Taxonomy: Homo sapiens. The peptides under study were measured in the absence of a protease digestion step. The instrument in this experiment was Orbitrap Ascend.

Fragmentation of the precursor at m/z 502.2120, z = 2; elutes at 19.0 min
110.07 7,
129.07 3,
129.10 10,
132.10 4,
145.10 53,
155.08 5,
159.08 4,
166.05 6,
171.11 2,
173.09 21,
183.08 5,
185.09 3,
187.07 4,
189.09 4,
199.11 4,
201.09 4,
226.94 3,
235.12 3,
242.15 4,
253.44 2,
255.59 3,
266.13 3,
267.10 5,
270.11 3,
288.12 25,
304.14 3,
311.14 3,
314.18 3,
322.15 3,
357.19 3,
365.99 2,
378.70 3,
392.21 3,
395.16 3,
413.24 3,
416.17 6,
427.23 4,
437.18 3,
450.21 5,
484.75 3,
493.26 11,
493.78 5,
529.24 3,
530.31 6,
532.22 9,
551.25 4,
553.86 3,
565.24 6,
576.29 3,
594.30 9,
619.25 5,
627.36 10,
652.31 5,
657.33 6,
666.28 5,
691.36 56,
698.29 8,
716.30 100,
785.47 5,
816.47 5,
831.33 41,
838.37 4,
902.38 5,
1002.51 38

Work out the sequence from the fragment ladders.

The precursor's neutral mass is 1002.409 Da, given m/z 502.2120 and charge 2+.

y fragments, read from the C-terminus, starting with one water and one proton (19.018):
y1 166.05: +147.03 = M(+15.99)
y2 267.10: +101.05 = T
y3 395.16: +128.06 = Q
y4 532.22: +137.06 = H
y5 619.25: +87.03 = S
y6 716.30: +97.05 = P
y7 831.33: +115.03 = D
y8 902.38: +71.05 = A
From the last y ion up to MH+: 101.04 = T

b series, N-terminal end first, starting from the mass of a proton (1.007):
b2 173.09: +172.08 = a gap consistent with A + T
b3 288.12: +115.03 = D
b(n) 838.37: +550.25 = a gap, left open
Final b -> MH+ less water: 147.04 = M(+15.99)

So the match is TADPSHQTM(ox), and its mass works out to 1002.408 Da.

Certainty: near certain, 99%
Identified fragments:
- imm(H), 110.07
- a2+, 145.10
- b2-H2O+, 155.08
- int AD-CO, 159.08
- y1+, 166.05
- b2+, 173.09
- int PS, 185.09
- int AD, 187.07
- int HQ, 266.13
- y2+, 267.10
- b3-H2O+, 270.11
- b3+, 288.12
- int PSH-H2O, 304.14
- int PSH, 322.15
- y3+, 395.16
- y7++, 416.17
- int DPSH, 437.18
- int PSHQ, 450.21
- y4+, 532.22
- int PSHQT, 551.25
- y5+, 619.25
- y6-CH4SO+, 652.31
- y6-H2O+, 698.29
- y6+, 716.30
- y7+, 831.33
- b8+, 838.37
- y8+, 902.38